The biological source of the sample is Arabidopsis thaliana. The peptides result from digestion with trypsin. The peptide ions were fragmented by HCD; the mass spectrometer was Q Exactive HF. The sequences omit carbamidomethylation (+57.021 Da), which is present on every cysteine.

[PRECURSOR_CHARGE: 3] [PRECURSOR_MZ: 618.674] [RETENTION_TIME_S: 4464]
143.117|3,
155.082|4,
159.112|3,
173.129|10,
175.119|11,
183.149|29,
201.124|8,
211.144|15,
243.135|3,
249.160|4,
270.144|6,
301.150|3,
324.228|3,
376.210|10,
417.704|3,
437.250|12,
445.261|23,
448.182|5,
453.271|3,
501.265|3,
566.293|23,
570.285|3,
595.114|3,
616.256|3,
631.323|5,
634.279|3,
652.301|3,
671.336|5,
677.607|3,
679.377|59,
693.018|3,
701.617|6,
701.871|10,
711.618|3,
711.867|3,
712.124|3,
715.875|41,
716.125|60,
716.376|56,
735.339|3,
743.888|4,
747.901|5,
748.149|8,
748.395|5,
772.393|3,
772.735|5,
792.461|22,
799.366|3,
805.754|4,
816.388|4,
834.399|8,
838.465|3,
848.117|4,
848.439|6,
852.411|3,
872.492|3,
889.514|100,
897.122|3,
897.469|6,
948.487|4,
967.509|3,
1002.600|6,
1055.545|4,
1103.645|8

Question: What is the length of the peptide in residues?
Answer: 16 amino acid residues.

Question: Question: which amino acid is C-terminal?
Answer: R, arginine.

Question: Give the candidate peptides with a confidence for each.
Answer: VTSVNSYTLPILEYVR (confidence 99%)

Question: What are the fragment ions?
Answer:
173.129,a2
175.119,y1
183.149,internal LP-CO
201.124,b2
211.144,internal LP
243.135,internal LE
270.144,b3-H2O
301.150,internal SVN
324.228,internal LPI
437.250,y3
445.261,y7++
453.271,internal PILE
501.265,b5
566.293,y4
570.285,b6-H2O
679.377,y5
792.461,y6
834.399,b8-H2O
852.411,b8
872.492,y7-NH3
889.514,y7
1002.600,y8
1103.645,y9

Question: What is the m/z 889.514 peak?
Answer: For m/z 889.514, the assignment is y7: the last 7 residues (PILEYVR), charge 1+.

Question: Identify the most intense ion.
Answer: The m/z 889.514 peak is y7, meaning the last 7 residues (PILEYVR), charge 1+.

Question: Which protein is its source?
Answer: 12S seed storage protein CRC (CRC, Q96318), residues 364 to 379 (shared; other genes: 2).